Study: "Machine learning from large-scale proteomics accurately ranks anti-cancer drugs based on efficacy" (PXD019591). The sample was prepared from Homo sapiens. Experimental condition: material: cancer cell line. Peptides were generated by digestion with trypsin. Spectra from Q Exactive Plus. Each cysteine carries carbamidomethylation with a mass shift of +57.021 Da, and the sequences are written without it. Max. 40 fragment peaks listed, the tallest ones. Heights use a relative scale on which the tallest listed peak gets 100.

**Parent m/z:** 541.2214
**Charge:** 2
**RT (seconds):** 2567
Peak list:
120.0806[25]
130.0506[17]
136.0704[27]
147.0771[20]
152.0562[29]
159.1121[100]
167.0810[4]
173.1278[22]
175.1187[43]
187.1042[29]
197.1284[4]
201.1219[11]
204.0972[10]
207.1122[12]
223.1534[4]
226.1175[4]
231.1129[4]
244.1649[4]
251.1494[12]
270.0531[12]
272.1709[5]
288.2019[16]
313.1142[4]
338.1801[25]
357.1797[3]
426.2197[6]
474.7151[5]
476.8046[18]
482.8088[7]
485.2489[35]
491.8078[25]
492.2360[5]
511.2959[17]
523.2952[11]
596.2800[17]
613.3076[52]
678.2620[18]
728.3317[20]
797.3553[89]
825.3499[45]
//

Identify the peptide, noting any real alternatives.
SVS(+79.97)DQFYR, probability 0.98

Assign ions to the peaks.
120.0806 (immonium F), 159.1121 (a2+), 175.1187 (y1+), 187.1042 (b2+), 338.1801 (y2+), 485.2489 (y3+), 492.2360 (p-H3PO4++), 596.2800 (y4-NH3+), 613.3076 (y4+), 728.3317 (y5+), 797.3553 (y6-H3PO4+)